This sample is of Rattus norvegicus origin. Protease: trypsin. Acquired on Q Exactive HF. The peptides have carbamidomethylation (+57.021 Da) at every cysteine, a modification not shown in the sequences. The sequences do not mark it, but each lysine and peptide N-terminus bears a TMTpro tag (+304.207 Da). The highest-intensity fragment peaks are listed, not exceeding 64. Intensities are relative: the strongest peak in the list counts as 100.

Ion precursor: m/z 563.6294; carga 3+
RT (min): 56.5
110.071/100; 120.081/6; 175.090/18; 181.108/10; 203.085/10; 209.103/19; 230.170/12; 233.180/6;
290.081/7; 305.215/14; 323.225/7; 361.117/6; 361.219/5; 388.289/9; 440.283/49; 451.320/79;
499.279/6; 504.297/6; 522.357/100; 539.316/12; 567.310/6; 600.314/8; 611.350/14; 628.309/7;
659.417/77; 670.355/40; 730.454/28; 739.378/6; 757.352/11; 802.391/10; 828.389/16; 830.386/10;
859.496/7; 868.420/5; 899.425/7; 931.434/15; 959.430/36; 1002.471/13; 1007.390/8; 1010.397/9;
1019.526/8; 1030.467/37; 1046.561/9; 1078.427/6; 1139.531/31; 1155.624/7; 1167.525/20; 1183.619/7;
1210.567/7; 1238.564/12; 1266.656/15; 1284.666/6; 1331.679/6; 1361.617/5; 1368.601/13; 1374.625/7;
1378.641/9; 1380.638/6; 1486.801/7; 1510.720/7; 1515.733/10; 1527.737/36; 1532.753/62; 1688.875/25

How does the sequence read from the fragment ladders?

Precursor: m/z 563.6294; charge: 3+; neutral mass: 1687.866 Da.

y ions, from the C-terminus, starting at water plus a proton (19.018):
y1 451.320: +432.302 = K(+304.21)
y2 522.357: +71.037 = A
y3 659.417: +137.060 = H
y4 730.454: +71.037 = A
y5 859.496: +129.042 = E
y6 1019.526: +160.030 = C(+57.02)
The gap from the last y ion to the whole peptide (MH+) is 669.35, which corresponds to a stretch of undetermined residues

From a start of one proton (1.007), the b ions read from the N-terminal end:
b? 670.355: +669.348 = a stretch of undetermined residues
b? 830.386: +160.031 = C(+57.02)
b? 959.430: +129.044 = E
b? 1030.467: +71.037 = A
b? 1167.525: +137.058 = H
b? 1238.564: +71.039 = A
What remains between the final b ion and the whole peptide (MH+, less water)? 432.30 = K(+304.21)

These steps get as far as (669.348 Da)CEAHAK, leaving the gaps open.

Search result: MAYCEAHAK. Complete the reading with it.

669.348 Da is [+304.2071]-MAY, whose residues add up to 669.348.
Its calculated mass is 1687.867 Da, and the precursor gives 1687.866.

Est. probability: 0.99
Peak assignments:
| m/z | ion |
|---|---|
| 110.071 | imm. H |
| 181.108 | int. AH-CO |
| 209.103 | int. AH |
| 290.081 | int. CE |
| 305.215 | whole tag |
| 361.117 | int. CEA |
| 451.320 | y1+ |
| 522.357 | y2+ |
| 659.417 | y3+ |
| 670.355 | b3+ |
| 730.454 | y4+ |
| 802.391 | a4+ |
| 830.386 | b4+ |
| 859.496 | y5+ |
| 931.434 | a5+ |
| 959.430 | b5+ |
| 1002.471 | a6+ |
| 1019.526 | y6+ |
| 1030.467 | b6+ |
| 1139.531 | a7+ |
| 1167.525 | b7+ |
| 1210.567 | a8+ |
| 1238.564 | b8+ |
| 1688.875 | parent+ |